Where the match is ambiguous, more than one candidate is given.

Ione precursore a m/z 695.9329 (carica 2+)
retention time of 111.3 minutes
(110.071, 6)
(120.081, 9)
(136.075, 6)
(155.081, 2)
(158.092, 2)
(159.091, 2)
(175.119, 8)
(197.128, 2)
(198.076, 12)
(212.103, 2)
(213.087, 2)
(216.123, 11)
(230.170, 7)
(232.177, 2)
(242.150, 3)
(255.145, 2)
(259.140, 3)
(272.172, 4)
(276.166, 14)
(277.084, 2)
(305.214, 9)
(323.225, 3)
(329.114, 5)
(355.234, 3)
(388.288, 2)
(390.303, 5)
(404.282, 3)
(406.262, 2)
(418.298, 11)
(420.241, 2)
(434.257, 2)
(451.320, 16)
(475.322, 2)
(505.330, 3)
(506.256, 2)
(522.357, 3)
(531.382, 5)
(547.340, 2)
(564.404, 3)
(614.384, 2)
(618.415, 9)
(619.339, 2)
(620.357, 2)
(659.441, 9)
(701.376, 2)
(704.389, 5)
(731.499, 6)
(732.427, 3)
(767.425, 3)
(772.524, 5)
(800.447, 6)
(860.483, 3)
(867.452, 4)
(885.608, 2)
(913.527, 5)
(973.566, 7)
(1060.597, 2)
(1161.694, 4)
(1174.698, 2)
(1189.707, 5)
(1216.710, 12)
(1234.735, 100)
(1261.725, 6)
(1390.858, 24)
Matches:
  (+304.21)-IIQLLTETR, probability 0.99
PTMs: a TMTpro tag on the N-terminus; Calculated mass: 1389.8516 Da; Precursor mass error: -0.3 ppm; Cleavages seen: 7 of 8; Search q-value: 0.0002; Source protein: Amyloid-beta A4 precursor protein-binding family A member 3 (Apba3, O88888); Location: 539-547
Ions assigned: 175.119 y1 | 276.166 y2 | 506.256 y4 | 619.339 y5 | 732.427 y6 | 860.483 y7 | 973.566 y8 | 418.298 b1 | 531.382 b2 | 659.441 b3 | 772.524 b4 | 885.608 b5 | 158.092 y1-NH3 | 259.140 y2-NH3 | 390.303 a1 | 1390.858 prec | 305.214 intact tag

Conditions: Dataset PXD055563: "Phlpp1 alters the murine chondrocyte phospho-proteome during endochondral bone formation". Sample: Mus musculus. The sample: material: chondrocytes; extract: total protein (unenriched); fraction: 10. Peptides were generated by digestion with trypsin. Analysis was carried out on Orbitrap Fusion Lumos.